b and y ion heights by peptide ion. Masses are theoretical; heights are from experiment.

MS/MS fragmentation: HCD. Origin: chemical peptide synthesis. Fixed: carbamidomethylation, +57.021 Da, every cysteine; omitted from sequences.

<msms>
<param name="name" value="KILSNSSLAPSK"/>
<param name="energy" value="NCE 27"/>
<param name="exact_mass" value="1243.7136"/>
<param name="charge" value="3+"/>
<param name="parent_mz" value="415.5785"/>
<mz_values>147.1128 166.1024 201.6210 234.1448 242.1863 278.6763 301.6790 322.1923 331.1976 355.2704 402.2347 442.3024 515.3188 556.3453 602.3508 643.3774 689.3828 730.4094 843.4935</mz_values>
<intensity_values>20 7 5 14 2 1 1 3 100 10 78 7 44 10 24 9 8 15 7</intensity_values>
<ion>"y1" "y3^2" "y4^2" "y2" "b2" "b5^2" "y6^2" "b6^2" "y3" "b3" "y4" "b4" "y5" "b5" "y6" "b6" "y7" "b7" "b8"</ion>
</msms>

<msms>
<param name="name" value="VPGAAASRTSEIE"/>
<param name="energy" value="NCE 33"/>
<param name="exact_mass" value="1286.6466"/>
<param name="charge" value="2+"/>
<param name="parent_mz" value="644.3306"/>
<mz_values>148.0604 197.1284 254.1499 261.1445 325.1870 390.1871 396.2242 446.7222 449.7407 467.2613 514.2620 570.8040 578.2668 594.7964 710.3944 734.3679 811.4421 821.4000 892.4371 898.4741 963.4742 1027.5167 1034.5112 1091.5327 1140.6007 1188.5854</mz_values>
<intensity_values>17 13 7 14 8 1 4 1 1 1 11 4 1 100 1 3 1 15 26 1 30 9 14 57 1 12</intensity_values>
<ion>"y1" "b2" "b3" "y2" "b4" "y3" "b5" "y8^2" "b10^2" "b6" "b11^2" "b12^2" "y5" "y12^2" "b8" "y6" "b9" "y7" "y8" "b10" "y9" "b11" "y10" "y11" "b12" "y12"</ion>
</msms>

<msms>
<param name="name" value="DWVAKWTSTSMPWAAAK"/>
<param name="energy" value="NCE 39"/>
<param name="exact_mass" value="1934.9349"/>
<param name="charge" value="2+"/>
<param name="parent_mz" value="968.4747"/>
<mz_values>147.1128 218.1499 289.1870 302.1135 360.2242 401.1819 472.2191 546.3035 643.3562 768.3874 774.3967 786.3933 887.4410 962.4764 1049.5084 1150.5562 1336.6354</mz_values>
<intensity_values>18 13 16 100 16 27 8 5 40 4 5 6 2 2 4 5 2</intensity_values>
<ion>"y1" "y2" "y3" "b2" "y4" "b3" "b4" "y5" "y6" "y14^2" "y7" "b6" "b7" "y9" "y10" "y11" "y12"</ion>
</msms>

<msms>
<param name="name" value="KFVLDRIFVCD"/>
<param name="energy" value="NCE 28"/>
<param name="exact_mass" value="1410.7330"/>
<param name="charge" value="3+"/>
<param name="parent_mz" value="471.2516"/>
<mz_values>134.0448 276.1707 294.0754 375.2391 380.2292 393.1439 436.7713 488.3231 510.3055 559.8397 603.3501 639.8550 759.4512 872.5353 1019.6036 1118.6721</mz_values>
<intensity_values>38 3 33 2 5 2 9 1 60 100 1 21 1 2 6 2</intensity_values>
<ion>"y1" "b2" "y2" "b3" "b6^2" "y3" "b7^2" "b4" "b8^2" "b9^2" "b5" "b10^2" "b6" "b7" "b8" "b9"</ion>
</msms>

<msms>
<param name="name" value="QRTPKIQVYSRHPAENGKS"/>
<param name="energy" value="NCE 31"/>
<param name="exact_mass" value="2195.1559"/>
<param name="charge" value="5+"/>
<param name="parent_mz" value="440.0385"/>
<mz_values>106.0499 193.6110 234.1448 242.1537 284.8398 285.1670 291.1663 306.1848 351.6745 362.7269 386.2146 401.2278 405.2092 415.8705 426.7561 453.2615 476.2903 483.2674 491.5795 498.2545 498.9478 529.2742 531.2987 534.2518 541.7705 554.9777 557.8220 597.9919 604.3235 605.2889 611.3624 623.3022 636.0062 655.0134 672.8364 679.3886 702.3417 724.4464 747.9180 852.5050</mz_values>
<intensity_values>18 1 6 5 1 6 6 3 31 11 9 1 11 1 10 24 9 4 1 3 100 2 6 14 6 11 1 11 1 10 17 7 4 5 2 29 3 3 7 1</intensity_values>
<ion>"y1" "b3^2" "y2" "b6^3" "b7^3" "b2" "y3" "b5^2" "y7^2" "b6^2" "b3" "b10^3" "y4" "y11^3" "b7^2" "b11^3" "b8^2" "b4" "y13^3" "y9^2" "b12^3" "y14^3" "b13^3" "y5" "y10^2" "b14^3" "b9^2" "b15^3" "y16^3" "y6" "b5" "y11^2" "b16^3" "b17^3" "y12^2" "b11^2" "y7" "b6" "b12^2" "b7"</ion>
</msms>

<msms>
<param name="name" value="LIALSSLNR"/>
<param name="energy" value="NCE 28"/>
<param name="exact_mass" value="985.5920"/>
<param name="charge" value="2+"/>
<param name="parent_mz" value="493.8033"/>
<mz_values>175.1190 227.1754 298.2125 380.7192 402.2459 411.2966 489.2780 576.3100 689.3940 760.4312 873.5153</mz_values>
<intensity_values>3 39 25 2 2 2 7 38 22 100 4</intensity_values>
<ion>"y1" "b2" "b3" "y7^2" "y3" "b4" "y4" "y5" "y6" "y7" "y8"</ion>
</msms>

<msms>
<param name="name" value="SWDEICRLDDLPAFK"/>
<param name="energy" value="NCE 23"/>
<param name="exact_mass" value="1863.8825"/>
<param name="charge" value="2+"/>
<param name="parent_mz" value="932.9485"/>
<mz_values>147.1128 294.1812 462.2711 575.3552 690.3821 738.8794 786.3616 859.8958 1175.5150 1290.5419 1403.6260 1571.7158</mz_values>
<intensity_values>6 13 44 100 15 22 14 10 13 78 26 4</intensity_values>
<ion>"y1" "y2" "y4" "y5" "y6" "y12^2" "b13^2" "b14^2" "b9" "b10" "b11" "b13"</ion>
</msms>

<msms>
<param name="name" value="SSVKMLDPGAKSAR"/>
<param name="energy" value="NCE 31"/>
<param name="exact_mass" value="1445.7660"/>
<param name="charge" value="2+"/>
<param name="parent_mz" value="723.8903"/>
<mz_values>175.0713 175.1190 402.2347 533.2752 587.3240 636.8583 646.3593 680.3743 686.3944 761.3862 801.4213 914.5054 1045.5459 1173.6409</mz_values>
<intensity_values>3 6 5 16 20 6 7 4 100 26 16 20 29 8</intensity_values>
<ion>"b2" "y1" "b4" "b5" "y11^2" "y12^2" "b6" "y13^2" "y7" "b7" "y8" "y9" "y10" "y11"</ion>
</msms>

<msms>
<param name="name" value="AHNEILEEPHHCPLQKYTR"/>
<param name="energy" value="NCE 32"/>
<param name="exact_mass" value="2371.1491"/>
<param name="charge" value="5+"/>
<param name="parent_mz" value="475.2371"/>
<mz_values>175.1190 209.1033 284.1661 323.1462 348.1954 439.2299 447.2278 452.1888 479.5787 517.2511 533.2791 559.9316 565.2729 565.6071 567.3250 601.8086 603.3018 670.3380 678.3569 695.3835 718.8644 783.3857 905.5203 1065.5510</mz_values>
<intensity_values>21 33 6 28 7 23 32 100 53 8 21 31 38 24 18 37 28 22 9 26 43 9 25 19</intensity_values>
<ion>"y1" "b2" "y4^2" "b3" "y5^2" "y3" "y10^3" "b4" "y11^3" "b9^2" "y8^2" "b14^3" "b5" "y13^3" "y4" "y9^2" "y14^3" "y10^2" "b6" "y5" "y11^2" "y12^2" "y7" "y8"</ion>
</msms>

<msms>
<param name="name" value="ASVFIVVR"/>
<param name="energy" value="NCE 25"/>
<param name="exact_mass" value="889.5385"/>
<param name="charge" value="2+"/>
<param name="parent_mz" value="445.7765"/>
<mz_values>159.0764 175.1190 243.6736 258.1448 274.1874 317.2078 366.7420 373.2558 405.2133 410.2580 486.3398 518.2973 617.3657 633.4083 732.4767 819.5087</mz_values>
<intensity_values>11 4 1 8 5 6 7 25 5 1 51 1 1 100 23 5</intensity_values>
<ion>"b2" "y1" "y4^2" "b3" "y2" "y5^2" "y6^2" "y3" "b4" "y7^2" "y4" "b5" "b6" "y5" "y6" "y7"</ion>
</msms>

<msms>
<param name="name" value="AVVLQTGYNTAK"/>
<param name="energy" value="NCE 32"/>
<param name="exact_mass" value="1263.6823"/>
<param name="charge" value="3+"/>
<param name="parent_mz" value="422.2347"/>
<mz_values>147.1128 171.1128 218.1499 270.1812 319.1976 383.2653 433.2405 596.3038 653.3253 754.3730</mz_values>
<intensity_values>34 100 18 69 5 18 7 8 10 5</intensity_values>
<ion>"y1" "b2" "y2" "b3" "y3" "b4" "y4" "y5" "y6" "y7"</ion>
</msms>

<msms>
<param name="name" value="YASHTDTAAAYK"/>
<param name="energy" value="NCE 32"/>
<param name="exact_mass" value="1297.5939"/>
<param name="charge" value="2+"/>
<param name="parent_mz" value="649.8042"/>
<mz_values>147.1128 235.1077 310.1761 322.1397 381.2133 424.1827 452.2504 459.1987 459.7012 489.2380 495.2198 523.2875 532.7540 560.2463 568.2725 624.3351 675.2733 739.3621 776.3210 840.4098 847.3581 918.3952 977.4687 989.4323 1064.5007 1135.5378 1152.4956</mz_values>
<intensity_values>76 34 88 3 31 7 15 14 3 79 3 8 80 15 34 21 14 37 12 100 25 56 19 58 32 3 7</intensity_values>
<ion>"y1" "b2" "y2" "b3" "y3" "b8^2" "y4" "b4" "b9^2" "y9^2" "b10^2" "y5" "y10^2" "b5" "y11^2" "y6" "b6" "y7" "b7" "y8" "b8" "b9" "y9" "b10" "y10" "y11" "b11"</ion>
</msms>

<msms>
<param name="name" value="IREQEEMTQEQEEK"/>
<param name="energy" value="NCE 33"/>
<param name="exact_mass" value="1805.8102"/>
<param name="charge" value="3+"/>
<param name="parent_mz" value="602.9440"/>
<mz_values>147.1128 264.1505 267.1319 270.1924 276.1554 328.6718 393.1931 395.6825 399.2350 405.1980 446.2064 458.7133 509.2371 511.7266 527.2936 533.2566 573.2664 637.7877 656.3362 662.2991 785.3788 790.3577 847.3703 891.4054 916.4193 1017.4670 1022.4459 1145.5255 1151.4885 1274.5681</mz_values>
<intensity_values>13 3 1 7 16 7 11 2 5 10 7 3 11 1 23 17 1 2 43 44 100 33 2 46 34 7 14 2 2 1</intensity_values>
<ion>"y1" "b4^2" "y4^2" "b2" "y2" "b5^2" "b6^2" "y6^2" "b3" "y3" "y7^2" "b7^2" "b8^2" "y8^2" "b4" "y4" "b9^2" "b10^2" "b5" "y5" "b6" "y6" "y13^2" "y7" "b7" "b8" "y8" "b9" "y9" "b10"</ion>
</msms>